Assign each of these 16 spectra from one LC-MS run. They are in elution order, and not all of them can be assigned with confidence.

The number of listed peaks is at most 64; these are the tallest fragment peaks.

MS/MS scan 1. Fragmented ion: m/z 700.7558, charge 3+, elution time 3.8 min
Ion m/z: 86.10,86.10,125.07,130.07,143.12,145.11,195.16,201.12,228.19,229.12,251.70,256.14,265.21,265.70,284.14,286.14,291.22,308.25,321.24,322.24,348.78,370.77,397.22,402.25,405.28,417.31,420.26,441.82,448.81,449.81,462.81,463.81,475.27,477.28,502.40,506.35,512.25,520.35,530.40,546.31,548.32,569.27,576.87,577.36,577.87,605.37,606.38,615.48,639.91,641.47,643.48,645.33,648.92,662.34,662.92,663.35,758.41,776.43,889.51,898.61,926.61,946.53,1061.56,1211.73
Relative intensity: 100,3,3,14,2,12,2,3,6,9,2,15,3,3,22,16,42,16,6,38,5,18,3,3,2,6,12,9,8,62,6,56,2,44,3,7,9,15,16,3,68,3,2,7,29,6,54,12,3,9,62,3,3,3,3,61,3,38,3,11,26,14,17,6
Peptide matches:
* [iTRAQ4plex]-K[iTRAQ4plex]LLPWIDGLLDAGEK[iTRAQ4plex] (99%)
Bond coverage: 14 of 14
Matched peaks: 291.22 y1, 420.26 y2, 477.28 y3, 548.32 y4, 663.35 y5, 776.43 y6, 889.51 y7, 946.53 y8, 1061.56 y9, 417.31 b1, 530.40 b2, 265.70 b2^2, 643.48 b3, 322.24 b3^2, 370.77 b4^2, 926.61 b5, 463.81 b5^2, 520.35 b6^2, 577.87 b7^2, 1211.73 b8, 606.38 b8^2, 662.92 b9^2, 402.25 y2-H2O, 645.33 y5-H2O, 758.41 y6-H2O, 502.40 a2, 615.48 a3, 201.12 internal-ID-CO, 229.12 internal-ID, 256.14 internal-PW-CO, 284.14 internal-PW, 286.14 internal-IDG, 397.22 internal-LPW, 512.25 internal-PWID, 86.10 immonium L/I

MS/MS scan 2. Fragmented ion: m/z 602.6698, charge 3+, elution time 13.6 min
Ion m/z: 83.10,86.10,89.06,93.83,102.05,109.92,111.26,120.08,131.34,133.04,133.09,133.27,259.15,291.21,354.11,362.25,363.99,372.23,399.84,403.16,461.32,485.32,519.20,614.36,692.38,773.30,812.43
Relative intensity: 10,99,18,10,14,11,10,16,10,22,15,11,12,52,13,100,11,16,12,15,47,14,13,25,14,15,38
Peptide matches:
* [iTRAQ4plex]-NILEESLC[Carbamidomethyl]ELVAK[iTRAQ4plex] (95%)
Bond coverage: 7 of 12
Matched peaks: 291.21 y1, 362.25 y2, 461.32 y3, 259.15 b1, 372.23 b2, 485.32 b3, 614.36 b4, 812.43 b6-H2O, 86.10 immonium L/I, 102.05 immonium E, 133.04 immonium C(cam)

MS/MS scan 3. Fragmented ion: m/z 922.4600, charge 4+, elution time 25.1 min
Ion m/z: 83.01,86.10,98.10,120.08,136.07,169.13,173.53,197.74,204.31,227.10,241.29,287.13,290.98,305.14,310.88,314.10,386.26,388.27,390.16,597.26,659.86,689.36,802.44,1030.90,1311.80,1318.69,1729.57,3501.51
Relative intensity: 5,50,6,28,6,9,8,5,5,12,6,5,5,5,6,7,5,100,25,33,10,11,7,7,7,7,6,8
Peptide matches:
* [iTRAQ4plex]-YSSDPTGALTEDSIDDTFLPVPEYINQSVPK[iTRAQ4plex] (60%)
* anything else (40%)
Matched peaks: 388.27 y2, 1318.69 y10, 659.86 y10^2, 597.26 b4, 227.10 internal-PE, 390.16 internal-PEY, 86.10 immonium L/I, 120.08 immonium F, 136.07 immonium Y

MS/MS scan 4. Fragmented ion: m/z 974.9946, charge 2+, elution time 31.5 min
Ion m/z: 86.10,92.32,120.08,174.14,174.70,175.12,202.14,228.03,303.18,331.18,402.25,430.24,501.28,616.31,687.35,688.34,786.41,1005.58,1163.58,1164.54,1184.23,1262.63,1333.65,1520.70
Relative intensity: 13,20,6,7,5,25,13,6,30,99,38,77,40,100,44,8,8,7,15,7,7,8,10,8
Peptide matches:
* [iTRAQ4plex]-GEVADAVSGMLTELQER (90%)
Bond coverage: 7 of 16
Matched peaks: 175.12 y1, 1163.58 y10, 1262.63 y11, 331.18 b2, 430.24 b3, 501.28 b4, 616.31 b5, 687.35 b6, 786.41 b7, 303.18 a2, 402.25 a3, 86.10 immonium L/I

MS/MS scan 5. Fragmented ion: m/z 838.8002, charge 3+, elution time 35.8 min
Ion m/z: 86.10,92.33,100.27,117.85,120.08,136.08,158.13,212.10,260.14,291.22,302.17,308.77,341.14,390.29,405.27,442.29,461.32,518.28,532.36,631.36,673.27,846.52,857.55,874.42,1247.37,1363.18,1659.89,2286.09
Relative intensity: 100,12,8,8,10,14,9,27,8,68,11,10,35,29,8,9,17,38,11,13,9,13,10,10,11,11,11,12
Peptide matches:
* [iTRAQ4plex]-EMLIADGIDPNELLNSLAAVK[iTRAQ4plex] (90%)
Bond coverage: 7 of 20
Matched peaks: 291.22 y1, 390.29 y2, 461.32 y3, 532.36 y4, 846.52 y7, 518.28 b3, 631.36 b4, 212.10 internal-PN, 86.10 immonium L/I

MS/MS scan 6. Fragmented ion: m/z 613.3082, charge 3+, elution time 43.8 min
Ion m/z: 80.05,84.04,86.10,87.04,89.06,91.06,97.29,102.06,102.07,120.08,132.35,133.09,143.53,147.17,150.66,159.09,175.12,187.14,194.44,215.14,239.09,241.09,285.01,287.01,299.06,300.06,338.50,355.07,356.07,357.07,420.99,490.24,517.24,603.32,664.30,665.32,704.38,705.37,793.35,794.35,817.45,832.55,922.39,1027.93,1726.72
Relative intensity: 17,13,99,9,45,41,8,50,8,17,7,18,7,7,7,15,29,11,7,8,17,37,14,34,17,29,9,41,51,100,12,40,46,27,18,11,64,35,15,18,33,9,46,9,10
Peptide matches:
* [iTRAQ4plex]-QEDFEEVITLWER (99%)
Bond coverage: 9 of 12
Matched peaks: 175.12 y1, 490.24 y3, 603.32 y4, 704.38 y5, 817.45 y6, 517.24 b3, 664.30 b4, 793.35 b5, 922.39 b6, 84.04 immonium E-H2O, 86.10 immonium L/I, 102.06 immonium E, 120.08 immonium F, 159.09 immonium W

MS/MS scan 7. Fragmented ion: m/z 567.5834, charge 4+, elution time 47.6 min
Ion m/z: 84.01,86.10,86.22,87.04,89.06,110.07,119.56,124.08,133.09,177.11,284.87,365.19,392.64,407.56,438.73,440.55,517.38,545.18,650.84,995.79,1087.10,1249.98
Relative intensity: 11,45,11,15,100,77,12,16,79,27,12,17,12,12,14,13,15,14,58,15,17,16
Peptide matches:
* [iTRAQ4plex]-GRNEQFPVLDHLLSIIK[iTRAQ4plex] (60%)
* anything else (40%)
Matched peaks: 517.38 y3, 365.19 b5^2, 438.73 b6^2, 650.84 b10^2, 86.10 immonium L/I, 110.07 immonium H

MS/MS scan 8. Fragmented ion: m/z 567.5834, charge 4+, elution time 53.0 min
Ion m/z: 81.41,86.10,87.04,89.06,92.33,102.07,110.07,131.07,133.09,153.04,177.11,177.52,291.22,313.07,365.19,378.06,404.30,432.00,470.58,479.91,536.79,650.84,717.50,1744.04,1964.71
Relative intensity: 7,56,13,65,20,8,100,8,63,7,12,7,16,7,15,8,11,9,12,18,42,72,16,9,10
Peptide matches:
* [iTRAQ4plex]-GRNEQFPVLDHLLSIIK[iTRAQ4plex] (90%)
Bond coverage: 7 of 16
Matched peaks: 291.22 y1, 404.30 y2, 717.50 y5, 365.19 b5^2, 536.79 b8^2, 650.84 b10^2, 479.91 b11^3, 86.10 immonium L/I, 110.07 immonium H

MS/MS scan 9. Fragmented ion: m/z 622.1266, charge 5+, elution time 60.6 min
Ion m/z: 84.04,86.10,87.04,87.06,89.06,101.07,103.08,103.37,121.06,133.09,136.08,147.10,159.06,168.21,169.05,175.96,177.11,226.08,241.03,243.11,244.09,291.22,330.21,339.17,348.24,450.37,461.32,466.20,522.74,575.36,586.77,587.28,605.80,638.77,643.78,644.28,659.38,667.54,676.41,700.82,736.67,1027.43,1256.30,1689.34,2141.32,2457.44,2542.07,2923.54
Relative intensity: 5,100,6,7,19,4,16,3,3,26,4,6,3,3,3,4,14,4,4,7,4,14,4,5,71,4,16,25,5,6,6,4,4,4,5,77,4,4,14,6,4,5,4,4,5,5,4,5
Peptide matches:
* [iTRAQ4plex]-TVHC[Carbamidomethyl]C[Carbamidomethyl]ELQDILQNQYSALITNIGK[iTRAQ4plex] (90%)
Bond coverage: 10 of 23
Matched peaks: 291.22 y1, 348.24 y2, 461.32 y3, 575.36 y4, 676.41 y5, 466.20 b6^2, 522.74 b7^2, 586.77 b8^2, 644.28 b9^2, 700.82 b10^2, 659.38 y5-NH3, 243.11 internal-QN, 244.09 internal-QD, 84.04 immonium E-H2O, 86.10 immonium L/I, 87.06 immonium N, 101.07 immonium Q, 136.08 immonium Y

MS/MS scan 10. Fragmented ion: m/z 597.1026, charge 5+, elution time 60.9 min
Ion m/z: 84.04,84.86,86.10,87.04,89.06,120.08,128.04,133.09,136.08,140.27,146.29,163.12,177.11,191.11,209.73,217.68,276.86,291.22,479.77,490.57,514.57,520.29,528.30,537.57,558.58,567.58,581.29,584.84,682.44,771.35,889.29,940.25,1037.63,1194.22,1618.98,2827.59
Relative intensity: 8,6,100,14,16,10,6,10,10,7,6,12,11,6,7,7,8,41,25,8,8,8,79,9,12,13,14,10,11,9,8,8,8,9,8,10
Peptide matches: unassigned

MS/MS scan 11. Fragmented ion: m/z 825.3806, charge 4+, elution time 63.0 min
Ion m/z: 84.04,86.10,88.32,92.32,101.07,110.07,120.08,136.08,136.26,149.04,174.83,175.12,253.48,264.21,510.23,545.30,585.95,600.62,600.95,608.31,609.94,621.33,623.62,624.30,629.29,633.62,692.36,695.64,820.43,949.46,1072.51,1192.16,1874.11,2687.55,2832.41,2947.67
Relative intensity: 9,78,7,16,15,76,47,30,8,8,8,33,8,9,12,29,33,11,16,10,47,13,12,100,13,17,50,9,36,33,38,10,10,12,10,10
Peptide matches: not identified

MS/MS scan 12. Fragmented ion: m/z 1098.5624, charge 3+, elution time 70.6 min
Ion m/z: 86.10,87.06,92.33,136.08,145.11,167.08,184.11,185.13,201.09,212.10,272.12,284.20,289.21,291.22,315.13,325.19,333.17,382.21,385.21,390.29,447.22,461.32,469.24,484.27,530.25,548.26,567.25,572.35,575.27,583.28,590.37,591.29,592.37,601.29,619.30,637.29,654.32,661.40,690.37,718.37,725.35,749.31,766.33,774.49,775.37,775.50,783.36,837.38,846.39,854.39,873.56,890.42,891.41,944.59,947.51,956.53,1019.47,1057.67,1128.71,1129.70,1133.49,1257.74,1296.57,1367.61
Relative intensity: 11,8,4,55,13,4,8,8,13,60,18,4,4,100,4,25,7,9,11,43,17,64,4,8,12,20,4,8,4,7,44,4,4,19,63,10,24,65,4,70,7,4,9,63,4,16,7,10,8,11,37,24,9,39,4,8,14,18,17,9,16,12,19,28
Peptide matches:
* [iTRAQ4plex]-GMNTAVGDEGGYAP[Oxidation]NLGSNAEALAVIAEAVK[iTRAQ4plex] (99%)
Bond coverage: 20 of 30
Matched peaks: 291.22 y1, 390.29 y2, 461.32 y3, 590.37 y4, 661.40 y5, 774.49 y6, 873.56 y7, 944.59 y8, 1057.67 y9, 1128.71 y10, 333.17 b2, 447.22 b3, 548.26 b4, 619.30 b5, 718.37 b6, 890.42 b8, 1019.47 b9, 1133.49 b11, 1296.57 b12, 1367.61 b13, 572.35 y4-H2O, 530.25 b4-H2O, 601.29 b5-H2O, 690.37 a6, 185.13 internal-AL, 201.09 internal-AE, 272.12 internal-VGD, 284.20 internal-LAV, 315.13 internal-NAE, 385.21 internal-AEAL, 86.10 immonium L/I, 87.06 immonium N, 136.08 immonium Y

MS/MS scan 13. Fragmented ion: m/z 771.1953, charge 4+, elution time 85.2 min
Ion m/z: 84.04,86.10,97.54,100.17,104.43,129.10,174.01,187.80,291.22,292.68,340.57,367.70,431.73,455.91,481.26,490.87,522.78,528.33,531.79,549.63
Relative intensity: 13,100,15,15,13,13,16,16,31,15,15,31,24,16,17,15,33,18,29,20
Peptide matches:
* [iTRAQ4plex]-SK[iTRAQ4plex]DDQVTVIGAGVTLHEALAAAELLK[iTRAQ4plex] (60%)
* anything else (40%)
Matched peaks: 291.22 y1, 367.70 b4^2, 431.73 b5^2, 481.26 b6^2, 531.79 b7^2, 522.78 b7-H2O^2, 84.04 immonium E-H2O, 86.10 immonium L/I

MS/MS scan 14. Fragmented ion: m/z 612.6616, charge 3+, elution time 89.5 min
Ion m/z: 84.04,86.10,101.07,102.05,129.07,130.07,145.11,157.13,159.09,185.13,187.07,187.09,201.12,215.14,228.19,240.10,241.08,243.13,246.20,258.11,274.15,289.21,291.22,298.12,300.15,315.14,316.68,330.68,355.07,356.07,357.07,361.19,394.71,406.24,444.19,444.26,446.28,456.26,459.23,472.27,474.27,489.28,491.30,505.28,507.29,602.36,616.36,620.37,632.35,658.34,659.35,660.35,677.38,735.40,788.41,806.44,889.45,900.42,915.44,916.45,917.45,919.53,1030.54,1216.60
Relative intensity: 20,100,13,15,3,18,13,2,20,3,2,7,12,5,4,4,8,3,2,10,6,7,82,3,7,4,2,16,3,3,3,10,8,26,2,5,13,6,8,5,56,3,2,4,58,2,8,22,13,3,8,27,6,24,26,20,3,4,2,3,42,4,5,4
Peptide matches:
* [iTRAQ4plex]-ESLWQELADITDK[iTRAQ4plex] (99%)
Bond coverage: 12 of 12
Matched peaks: 291.22 y1, 406.24 y2, 507.29 y3, 620.37 y4, 735.40 y5, 806.44 y6, 919.53 y7, 274.15 b1, 361.19 b2, 474.27 b3, 660.35 b4, 788.41 b5, 917.45 b6, 1030.54 b7, 1216.60 b9, 489.28 y3-H2O, 602.36 y4-H2O, 456.26 b3-H2O, 900.42 b6-NH3, 446.28 a3, 632.35 a4, 889.45 a6, 157.13 internal-LA-CO, 185.13 internal-LA, 187.07 internal-AD, 201.12 internal-SL, 215.14 internal-IT, 240.10 internal-QE-H2O, 243.13 internal-EL, 258.11 internal-QE, 300.15 internal-LAD, 315.14 internal-WQ, 444.19 internal-WQE, 84.04 immonium E-H2O, 86.10 immonium L/I, 101.07 immonium Q, 102.05 immonium E, 159.09 immonium W

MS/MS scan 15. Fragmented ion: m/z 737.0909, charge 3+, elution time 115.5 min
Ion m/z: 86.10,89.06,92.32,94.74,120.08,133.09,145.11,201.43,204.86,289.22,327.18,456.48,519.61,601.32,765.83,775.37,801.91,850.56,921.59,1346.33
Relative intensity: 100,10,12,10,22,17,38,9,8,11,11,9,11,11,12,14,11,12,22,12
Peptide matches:
* [iTRAQ4plex]-ISWDEALDTIASSLK[iTRAQ4plex]K[iTRAQ4plex] (60%)
* anything else (40%)
Matched peaks: 850.56 y5, 921.59 y6, 775.37 b5, 86.10 immonium L/I

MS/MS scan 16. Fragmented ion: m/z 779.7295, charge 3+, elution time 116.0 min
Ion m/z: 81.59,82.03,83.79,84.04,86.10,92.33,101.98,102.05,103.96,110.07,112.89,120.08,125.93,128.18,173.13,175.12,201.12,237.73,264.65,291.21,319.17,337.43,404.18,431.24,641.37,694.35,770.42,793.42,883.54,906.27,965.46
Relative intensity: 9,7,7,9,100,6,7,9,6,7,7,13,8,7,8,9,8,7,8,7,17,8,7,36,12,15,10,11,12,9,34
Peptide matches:
* [iTRAQ4plex]-SQAPLESSLDSLGDVFLDSGR (90%)
Bond coverage: 8 of 20
Matched peaks: 175.12 y1, 319.17 y3, 694.35 y6, 793.42 y7, 965.46 y9, 431.24 b3, 641.37 b5, 770.42 b6, 173.13 internal-SL-CO, 201.12 internal-SL, 84.04 immonium E-H2O, 86.10 immonium L/I, 102.05 immonium E, 120.08 immonium F

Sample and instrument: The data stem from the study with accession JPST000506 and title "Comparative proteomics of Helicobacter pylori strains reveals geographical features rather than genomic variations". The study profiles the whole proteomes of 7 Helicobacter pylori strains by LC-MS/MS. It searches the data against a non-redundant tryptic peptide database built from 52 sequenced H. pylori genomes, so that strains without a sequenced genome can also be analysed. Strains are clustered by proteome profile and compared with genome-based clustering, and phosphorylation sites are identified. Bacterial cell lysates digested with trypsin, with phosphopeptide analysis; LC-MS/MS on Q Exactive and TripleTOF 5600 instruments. Sample conditions: organism: Helicobacter pylori. Digestion of the proteins employed trypsin.